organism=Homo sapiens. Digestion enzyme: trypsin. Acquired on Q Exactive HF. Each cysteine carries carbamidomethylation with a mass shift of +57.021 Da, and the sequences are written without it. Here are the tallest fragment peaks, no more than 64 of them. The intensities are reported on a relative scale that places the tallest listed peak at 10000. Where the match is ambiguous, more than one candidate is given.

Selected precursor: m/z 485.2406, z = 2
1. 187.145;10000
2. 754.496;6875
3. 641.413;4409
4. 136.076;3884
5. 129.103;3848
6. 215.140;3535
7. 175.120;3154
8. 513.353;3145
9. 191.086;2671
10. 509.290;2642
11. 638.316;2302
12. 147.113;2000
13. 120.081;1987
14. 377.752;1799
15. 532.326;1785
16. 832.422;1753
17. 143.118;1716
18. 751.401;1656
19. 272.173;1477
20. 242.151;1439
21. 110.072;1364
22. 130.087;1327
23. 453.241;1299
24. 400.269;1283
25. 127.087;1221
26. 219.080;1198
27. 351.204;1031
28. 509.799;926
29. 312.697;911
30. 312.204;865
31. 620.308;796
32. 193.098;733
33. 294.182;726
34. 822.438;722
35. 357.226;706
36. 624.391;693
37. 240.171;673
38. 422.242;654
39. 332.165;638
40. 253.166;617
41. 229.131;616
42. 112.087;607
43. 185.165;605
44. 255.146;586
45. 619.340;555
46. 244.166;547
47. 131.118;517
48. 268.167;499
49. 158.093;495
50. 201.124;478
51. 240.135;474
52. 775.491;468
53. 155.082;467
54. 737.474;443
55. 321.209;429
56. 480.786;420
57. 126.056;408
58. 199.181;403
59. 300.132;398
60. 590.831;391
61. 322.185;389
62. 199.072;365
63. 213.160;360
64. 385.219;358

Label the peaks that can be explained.
immonium F 120.081; y1-18 129.103; y1-17 130.087; y1 147.113; b2-64 155.082; a2 191.086; b2 219.080; b3-64 268.167; y2 294.182; b3 332.165; y3 351.204; y4 422.242; prec-64^2+ 453.241; y6-18 620.308; y6 638.316; y7 751.401; y8 822.438

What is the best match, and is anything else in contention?
1. M(ox)AIESAGFK	99%

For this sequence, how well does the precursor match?
The calculated m/z is 485.2391, so the error is +3.0 ppm.